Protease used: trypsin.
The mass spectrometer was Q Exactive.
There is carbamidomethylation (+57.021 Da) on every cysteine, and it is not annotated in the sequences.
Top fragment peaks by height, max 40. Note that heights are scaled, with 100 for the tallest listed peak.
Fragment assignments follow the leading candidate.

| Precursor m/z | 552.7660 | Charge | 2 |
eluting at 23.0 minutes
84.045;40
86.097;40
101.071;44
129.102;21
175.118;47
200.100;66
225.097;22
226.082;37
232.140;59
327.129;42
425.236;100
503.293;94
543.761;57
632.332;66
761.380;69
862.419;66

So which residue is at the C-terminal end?
The residue is arginine (R).

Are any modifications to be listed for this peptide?
No, there is none to report.

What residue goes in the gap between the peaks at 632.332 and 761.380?
The match is glutamate (E): gap 129.048, residue mass 129.043.

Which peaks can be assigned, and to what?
{"y5+": 503.29, "y7+": 761.38, "y8+": 862.42, "y6+": 632.33, "y2+": 232.14, "parent-H2O++": 543.76, "y1+": 175.12, "a1+": 101.07, "b3-NH3+": 327.13, "imm E-H2O": 84.05, "imm L/I": 86.10, "b2-NH3+": 226.08, "b2-H2O+": 225.10}

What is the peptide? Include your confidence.
QNTEESAIGR (almost certain)

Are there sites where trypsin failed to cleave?
Missed cleavages: none.

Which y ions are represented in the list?
y1, y2, y5, y6, y7 and y8.